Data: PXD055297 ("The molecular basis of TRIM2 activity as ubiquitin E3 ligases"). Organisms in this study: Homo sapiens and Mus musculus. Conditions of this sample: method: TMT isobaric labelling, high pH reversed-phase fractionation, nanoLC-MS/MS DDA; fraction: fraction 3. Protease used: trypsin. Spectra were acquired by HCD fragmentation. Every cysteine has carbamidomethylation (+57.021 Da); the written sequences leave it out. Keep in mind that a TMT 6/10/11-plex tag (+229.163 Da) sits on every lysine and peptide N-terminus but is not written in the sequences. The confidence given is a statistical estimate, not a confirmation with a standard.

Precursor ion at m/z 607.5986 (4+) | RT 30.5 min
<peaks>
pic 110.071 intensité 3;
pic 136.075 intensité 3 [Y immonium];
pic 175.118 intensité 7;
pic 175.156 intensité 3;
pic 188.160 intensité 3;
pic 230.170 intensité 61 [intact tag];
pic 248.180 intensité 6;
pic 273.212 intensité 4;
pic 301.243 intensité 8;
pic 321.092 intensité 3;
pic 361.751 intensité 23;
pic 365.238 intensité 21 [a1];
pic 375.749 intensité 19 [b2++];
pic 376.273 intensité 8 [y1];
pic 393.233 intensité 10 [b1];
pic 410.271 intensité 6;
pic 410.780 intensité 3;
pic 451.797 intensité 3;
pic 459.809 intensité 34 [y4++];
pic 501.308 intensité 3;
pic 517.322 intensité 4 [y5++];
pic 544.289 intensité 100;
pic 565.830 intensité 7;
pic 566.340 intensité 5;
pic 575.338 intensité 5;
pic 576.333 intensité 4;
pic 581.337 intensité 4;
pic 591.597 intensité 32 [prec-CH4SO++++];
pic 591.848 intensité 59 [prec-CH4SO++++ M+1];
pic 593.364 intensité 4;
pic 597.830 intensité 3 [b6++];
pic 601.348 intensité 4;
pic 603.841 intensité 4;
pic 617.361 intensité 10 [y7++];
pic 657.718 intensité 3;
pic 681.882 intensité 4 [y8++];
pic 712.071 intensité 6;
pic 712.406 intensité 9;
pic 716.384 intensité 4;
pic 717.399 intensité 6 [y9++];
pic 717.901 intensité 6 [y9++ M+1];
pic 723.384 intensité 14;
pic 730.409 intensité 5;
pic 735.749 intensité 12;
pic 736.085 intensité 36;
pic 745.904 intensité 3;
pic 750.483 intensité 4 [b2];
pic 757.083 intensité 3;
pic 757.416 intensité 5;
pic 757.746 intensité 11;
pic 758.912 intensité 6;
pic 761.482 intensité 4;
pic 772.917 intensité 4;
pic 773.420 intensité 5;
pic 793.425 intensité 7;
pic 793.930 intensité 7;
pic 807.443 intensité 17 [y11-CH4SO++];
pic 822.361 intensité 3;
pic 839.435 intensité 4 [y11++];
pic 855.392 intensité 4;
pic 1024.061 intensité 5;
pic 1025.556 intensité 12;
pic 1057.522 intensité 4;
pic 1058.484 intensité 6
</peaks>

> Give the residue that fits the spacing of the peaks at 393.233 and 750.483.
Subtraction gives 357.250, which matches the residue mass of lysine (K) with a TMT 6/10/11-plex tag (357.258).

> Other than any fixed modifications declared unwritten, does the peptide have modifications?
Modified: yes (oxidation on M4).

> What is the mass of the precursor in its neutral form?
The expression (m/z − 1.00728) × 4 evaluates to 2426.365 Da.

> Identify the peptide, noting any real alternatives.
YKPM(+15.99)AEAEDANKK
Estimated confidence: 0.99
Close rivals: -

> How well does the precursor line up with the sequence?
The calculated m/z is 607.5985, so the error is +0.1 ppm.